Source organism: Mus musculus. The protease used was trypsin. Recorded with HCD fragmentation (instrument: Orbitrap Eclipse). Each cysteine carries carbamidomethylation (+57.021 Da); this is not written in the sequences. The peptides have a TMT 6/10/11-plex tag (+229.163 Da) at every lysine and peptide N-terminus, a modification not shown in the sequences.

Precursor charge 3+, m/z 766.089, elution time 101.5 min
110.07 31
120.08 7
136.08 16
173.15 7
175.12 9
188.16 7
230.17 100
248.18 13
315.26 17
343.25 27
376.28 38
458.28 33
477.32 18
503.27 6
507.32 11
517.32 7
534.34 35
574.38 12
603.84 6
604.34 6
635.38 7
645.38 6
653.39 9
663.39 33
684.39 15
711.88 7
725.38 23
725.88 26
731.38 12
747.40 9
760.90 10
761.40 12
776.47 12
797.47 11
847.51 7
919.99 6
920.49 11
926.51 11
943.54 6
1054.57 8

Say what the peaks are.
y1 (376.28) | y2 (477.32) | y3 (534.34) | y4 (663.39) | y5 (776.47) | y6 (847.51) | y14++ (919.99) | b1 (343.25) | b2 (458.28) | b6 (943.54) | b10++ (725.38) | b11++ (760.90) | y4-H2O (645.38) | b4-NH3 (684.39) | b5-NH3 (797.47) | b6-NH3 (926.51) | b7-NH3 (1054.57) | a1 (315.26) | a3 (517.32) | imm Y (136.08) | cleaved tag (230.17) | b10++ iso1 (725.88) | b11++ iso1 (761.40) | y14++ iso1 (920.49)

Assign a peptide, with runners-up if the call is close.
IDSRLEQYTNAIEGTK (very high)